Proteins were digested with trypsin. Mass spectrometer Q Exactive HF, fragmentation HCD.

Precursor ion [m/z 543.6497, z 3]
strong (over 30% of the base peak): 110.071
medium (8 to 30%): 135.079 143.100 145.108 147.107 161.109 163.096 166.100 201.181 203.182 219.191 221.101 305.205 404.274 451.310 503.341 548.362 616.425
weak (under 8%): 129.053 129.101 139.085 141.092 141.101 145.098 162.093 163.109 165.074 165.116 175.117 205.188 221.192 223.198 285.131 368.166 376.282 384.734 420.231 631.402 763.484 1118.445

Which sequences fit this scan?
(itraq8)-VVIFHT(ph)PK(itraq8)
How sure: almost certain

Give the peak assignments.
y1 = 451.31; y2 = 548.36; b1 = 404.27; b2 = 503.34; b3 = 616.43; b4 = 763.48; y3-98 = 631.40; y4-98^2+ = 384.73; a1 = 376.28; FH internal = 285.13; Imm-H = 110.07; tag ion = 305.21

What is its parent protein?
IP08433p (CG32835, Q8IRK3), residues 14 to 21.